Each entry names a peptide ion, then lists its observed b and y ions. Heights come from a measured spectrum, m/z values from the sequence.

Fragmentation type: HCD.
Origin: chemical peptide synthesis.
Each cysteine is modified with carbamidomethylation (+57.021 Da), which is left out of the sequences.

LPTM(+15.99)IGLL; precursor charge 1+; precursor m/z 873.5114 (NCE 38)
132.102: 2 y(1)
211.144: 33 b(2)
245.186: 6 y(2)
302.207: 4 y(3)
312.192: 55 b(3)
415.292: 3 y(4)
459.227: 100 b(4)
562.327: 1 y(5)
572.311: 6 b(5)
629.333: 15 b(6)
742.417: 2 b(7)
760.427: 3 y(7)

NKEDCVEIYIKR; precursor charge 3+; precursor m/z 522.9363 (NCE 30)
175.119: 17 y(1)
208.653: 3 y(3)(2+)
290.184: 25 y(4)(2+)
303.214: 15 y(2)
324.126: 3 b(5)(2+)
346.726: 30 y(5)(2+)
372.188: 8 b(3)
373.661: 2 b(6)(2+)
411.248: 7 y(6)(2+)
416.298: 36 y(3)
438.182: 4 b(7)(2+)
460.782: 4 y(7)(2+)
487.215: 5 b(4)
540.797: 7 y(8)(2+)
579.361: 100 y(4)
598.311: 30 y(9)(2+)
647.245: 34 b(5)
662.832: 17 y(10)(2+)
692.445: 59 y(5)
726.879: 41 y(11)(2+)
746.314: 24 b(6)
821.488: 39 y(6)
875.356: 33 b(7)
920.556: 4 y(7)
988.440: 8 b(8)
1080.587: 1 y(8)
1151.504: 2 b(9)
1195.614: 2 y(9)

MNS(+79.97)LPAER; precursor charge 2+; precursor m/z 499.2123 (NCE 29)
175.119: 8 y(1)
236.629: 7 y(4)(2+)
246.091: 13 b(2)
304.162: 1 y(2)
375.199: 5 y(3)
413.089: 5 b(3)
433.692: 3 y(7)(2+)
472.251: 100 y(4)
585.336: 12 y(5)
752.334: 9 y(6)
866.377: 4 y(7)

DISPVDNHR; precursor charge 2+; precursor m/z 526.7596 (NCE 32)
175.119: 11 y(1)
229.118: 44 b(2)
271.128: 1 y(4)(2+)
312.178: 4 y(2)
316.150: 10 b(3)
320.662: 5 y(5)(2+)
369.188: 91 y(6)(2+)
412.704: 62 y(7)(2+)
413.203: 19 b(4)
426.221: 24 y(3)
541.248: 45 y(4)
640.316: 35 y(5)
737.369: 100 y(6)
824.401: 84 y(7)

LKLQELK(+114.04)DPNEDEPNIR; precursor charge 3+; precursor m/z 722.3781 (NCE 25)
175.119: 7 y(1)
242.186: 22 b(2)
250.153: 2 y(4)(2+)
288.203: 2 y(2)
355.270: 7 b(3)
483.329: 6 b(4)
493.731: 1 y(8)(2+)
499.299: 36 y(4)
541.814: 16 b(8)(2+)
542.257: 100 y(9)(2+)
590.340: 3 b(9)(2+)
599.770: 14 y(10)(2+)
612.372: 9 b(5)
628.341: 19 y(5)
647.362: 8 b(10)(2+)
711.883: 11 b(11)(2+)
720.839: 17 y(11)(2+)
725.456: 12 b(6)
743.368: 40 y(6)
769.396: 7 b(12)(2+)
777.381: 13 y(12)(2+)
833.918: 9 b(13)(2+)
841.903: 11 y(13)(2+)
872.411: 28 y(7)
905.932: 10 y(14)(2+)
939.466: 2 b(15)(2+)
962.474: 36 y(15)(2+)
967.594: 12 b(7)
986.454: 13 y(8)
1026.521: 2 y(16)(2+)
1082.620: 52 b(8)
1083.506: 27 y(9)
1198.533: 15 y(10)

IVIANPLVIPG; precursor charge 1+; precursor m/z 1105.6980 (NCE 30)
173.092: 8 y(2)
213.160: 51 b(2)
326.244: 61 b(3)
397.281: 42 b(4)
511.324: 70 b(5)
595.381: 15 y(6)
608.377: 100 b(6)
721.461: 84 b(7)
820.529: 70 b(8)

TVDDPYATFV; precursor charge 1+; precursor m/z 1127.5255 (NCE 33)
201.123: 84 b(2)
265.155: 27 y(2)
316.150: 26 b(3)
431.177: 100 b(4)
528.230: 43 b(5)
691.293: 42 b(6)
697.356: 34 y(6)
762.330: 42 b(7)
863.378: 20 b(8)

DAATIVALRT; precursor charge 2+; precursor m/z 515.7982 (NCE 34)
120.066: 2 y(1)
187.071: 68 b(2)
258.108: 30 b(3)
276.167: 8 y(2)
336.724: 2 y(6)(2+)
359.156: 23 b(4)
389.251: 13 y(3)
456.269: 1 b(9)(2+)
460.288: 45 y(4)
472.240: 3 b(5)
559.356: 100 y(5)
672.440: 44 y(6)
773.488: 37 y(7)
844.525: 14 y(8)

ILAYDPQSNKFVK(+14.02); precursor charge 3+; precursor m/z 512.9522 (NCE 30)
161.128: 4 y(1)
227.175: 15 b(2)
260.197: 2 y(2)
298.213: 2 b(3)
407.265: 2 y(3)
432.751: 2 y(7)(2+)
481.277: 100 y(8)(2+)
535.360: 1 y(4)
538.790: 18 y(9)(2+)
620.322: 13 y(10)(2+)
649.403: 2 y(5)
655.841: 43 y(11)(2+)
712.383: 14 y(12)(2+)
736.435: 11 y(6)
801.414: 2 b(7)
864.494: 4 y(7)
961.547: 29 y(8)
1076.573: 8 y(9)
1239.637: 1 y(10)

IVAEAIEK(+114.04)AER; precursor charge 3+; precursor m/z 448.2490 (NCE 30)
175.119: 20 y(1)
213.160: 27 b(2)
284.197: 5 b(3)
304.162: 14 y(2)
309.172: 3 y(4)(2+)
373.693: 5 y(5)(2+)
375.199: 29 y(3)
413.239: 3 b(4)
430.235: 11 y(6)(2+)
465.754: 13 y(7)(2+)
484.277: 6 b(5)
530.275: 7 y(8)(2+)
565.794: 10 y(9)(2+)
615.328: 4 y(10)(2+)
617.337: 43 y(4)
746.379: 100 y(5)
859.463: 43 y(6)
930.500: 56 y(7)
1059.543: 13 y(8)
1130.580: 4 y(9)